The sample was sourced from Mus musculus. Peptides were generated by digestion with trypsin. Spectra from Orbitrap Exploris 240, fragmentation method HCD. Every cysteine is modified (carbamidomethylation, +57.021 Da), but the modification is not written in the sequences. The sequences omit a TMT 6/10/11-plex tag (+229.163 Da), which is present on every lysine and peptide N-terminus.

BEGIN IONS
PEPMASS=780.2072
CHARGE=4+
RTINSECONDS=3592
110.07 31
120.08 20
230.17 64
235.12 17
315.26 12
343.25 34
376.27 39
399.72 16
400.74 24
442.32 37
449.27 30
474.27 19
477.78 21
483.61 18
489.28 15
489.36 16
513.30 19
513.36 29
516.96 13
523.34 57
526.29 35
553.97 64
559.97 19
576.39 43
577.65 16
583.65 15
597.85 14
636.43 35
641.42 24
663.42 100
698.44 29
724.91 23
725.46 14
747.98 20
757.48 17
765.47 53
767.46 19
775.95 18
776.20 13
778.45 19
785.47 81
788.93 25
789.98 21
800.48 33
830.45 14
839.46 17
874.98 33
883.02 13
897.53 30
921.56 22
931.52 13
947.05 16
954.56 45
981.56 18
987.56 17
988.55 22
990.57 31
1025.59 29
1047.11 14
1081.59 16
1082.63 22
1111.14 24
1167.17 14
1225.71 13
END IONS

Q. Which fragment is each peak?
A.
y4+	663.42
b6+	785.47
tag ion	230.17
y7+	954.56
y3+	576.39
b2+	442.32
b1+	343.25
y5+	800.48
imm(H)	110.07
b14++	990.57
y6+	897.53
y6++	449.27
b5+	698.44
b3+	513.36
y8+	1025.59
y5++	400.74
b17++	1111.14
b4+	641.42
b16++	1082.63
b11++	789.98
y7++	477.78
y17+++	778.45
y8++	513.30
b6-H2O+	767.46
b14-H2O++	981.56
p-NH3++++	775.95
internal PH	235.12
a6+	757.48
y2+	489.36
b13++	947.05
y17++	1167.17
b15++	1047.11
b10++	725.46
p-NH3++++ iso1	776.20
y10+	1225.71
b12++	883.02
a1+	315.26

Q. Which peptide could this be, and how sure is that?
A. LVAQGSPPLKEWQSLAGPHSSKL - 0.99

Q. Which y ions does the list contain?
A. y2, y3, y4, y5, y6, y7, y8, y10 and y17.

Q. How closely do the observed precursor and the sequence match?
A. m/z (calc) = 780.2061; error = +1.3 ppm.